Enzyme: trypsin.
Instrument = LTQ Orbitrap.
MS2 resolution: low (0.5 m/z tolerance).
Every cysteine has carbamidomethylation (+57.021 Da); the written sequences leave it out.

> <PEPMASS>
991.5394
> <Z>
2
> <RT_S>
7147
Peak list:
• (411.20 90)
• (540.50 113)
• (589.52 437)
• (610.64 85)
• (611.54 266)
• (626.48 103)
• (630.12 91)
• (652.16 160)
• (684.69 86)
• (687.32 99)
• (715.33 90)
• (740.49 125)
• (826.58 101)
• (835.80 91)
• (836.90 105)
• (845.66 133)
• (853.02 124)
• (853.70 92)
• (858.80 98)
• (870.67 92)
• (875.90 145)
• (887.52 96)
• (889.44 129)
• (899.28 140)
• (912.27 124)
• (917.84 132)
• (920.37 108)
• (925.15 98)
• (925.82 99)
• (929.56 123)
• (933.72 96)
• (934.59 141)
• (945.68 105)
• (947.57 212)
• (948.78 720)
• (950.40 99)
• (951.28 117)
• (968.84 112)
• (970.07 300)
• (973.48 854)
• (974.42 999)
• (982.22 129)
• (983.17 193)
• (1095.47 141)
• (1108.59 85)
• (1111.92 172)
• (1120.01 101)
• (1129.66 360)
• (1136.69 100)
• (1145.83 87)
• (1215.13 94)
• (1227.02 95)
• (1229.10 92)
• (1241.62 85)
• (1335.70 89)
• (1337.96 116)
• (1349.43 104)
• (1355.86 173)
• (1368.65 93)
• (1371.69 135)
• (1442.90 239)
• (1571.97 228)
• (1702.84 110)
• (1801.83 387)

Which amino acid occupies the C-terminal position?
Arginine (R).

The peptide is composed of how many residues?
It has 17 residues.

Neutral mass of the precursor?
Neutral mass = 2 × (m/z − 1.00728) = 1981.064 Da.

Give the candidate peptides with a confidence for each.
#1 DDIGIILINQYIAEMVR(+6) 99%

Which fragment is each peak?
{"411.20": "y(3)", "540.50": "y(4)", "611.54": "y(5)", "887.52": "y(7)", "1129.66": "y(9)", "1355.86": "y(11)", "740.49": "b(7)", "853.70": "b(8)", "1371.69": "b(12)", "1442.90": "b(13)", "1571.97": "b(14)", "1702.84": "b(15)", "1801.83": "b(16)", "1241.62": "b(11)-NH3"}

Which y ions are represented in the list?
y3, y4, y5, y7, y9 and y11.